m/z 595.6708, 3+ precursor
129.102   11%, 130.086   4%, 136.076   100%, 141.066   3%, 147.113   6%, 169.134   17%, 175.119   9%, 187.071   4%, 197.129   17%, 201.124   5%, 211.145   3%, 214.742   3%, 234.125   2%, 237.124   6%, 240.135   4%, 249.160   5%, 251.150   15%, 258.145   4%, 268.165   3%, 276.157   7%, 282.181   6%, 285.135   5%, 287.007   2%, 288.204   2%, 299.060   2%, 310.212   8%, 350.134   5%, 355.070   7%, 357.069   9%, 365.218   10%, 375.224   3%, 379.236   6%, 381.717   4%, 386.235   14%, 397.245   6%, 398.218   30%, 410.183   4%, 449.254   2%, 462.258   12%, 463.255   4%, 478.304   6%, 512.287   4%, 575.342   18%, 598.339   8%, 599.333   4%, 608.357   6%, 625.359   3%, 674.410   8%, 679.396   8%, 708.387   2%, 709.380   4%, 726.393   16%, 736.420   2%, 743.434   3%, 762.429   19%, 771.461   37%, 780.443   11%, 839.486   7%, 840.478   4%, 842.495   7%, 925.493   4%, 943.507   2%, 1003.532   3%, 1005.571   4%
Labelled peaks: y1 +K at 147.11, y2 +E at 276.16, y3 +V at 375.22, y4 +S at 462.26, y5 +I at 575.34, y6 +V at 674.41, y7 +P at 771.46, y7++ at 386.24, y8 +A at 842.50, y9 +Y at 1005.57, y14+++ at 512.29, b2 +IH at 251.15, b3 +F at 398.22, b5 +PL at 608.36, b6 +A at 679.40, b7 +T at 780.44, b8 +Y at 943.51, y1-H2O at 129.10, y1-NH3 at 130.09, y2-H2O at 258.15, b7-H2O at 762.43, b7-H2O++ at 381.72, b8-H2O at 925.49, b8-H2O++ at 463.26, int. PV-CO at 169.13, int. PV at 197.13, int. IS at 201.12, int. PL at 211.15, int. APV at 268.17, int. PLA at 282.18, int. HF at 285.14, int. PVI at 310.21, int. PVIS at 397.25, int. PVISVE at 625.36, imm Y at 136.08
Possible identities:
- IHFPLATYAPVISVEK (high, 99%)
Mods: none
Elemental formula: C86H133N19O22
Calculated monoisotopic mass: 1783.9873 Da
Matched intensity: 74%
Protein match: Tubulin alpha chain (DPMN_058801, A0A9D4C2S2)
Species: Dreissena polymorpha
Observed mass: 1783.991 Da
Order not fixed by the main ion series: I1-H2, P4-L5

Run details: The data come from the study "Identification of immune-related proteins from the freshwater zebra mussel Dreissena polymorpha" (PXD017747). The sample is from Dreissena polymorpha. The protease used was trypsin. MS instrument: Q Exactive HF.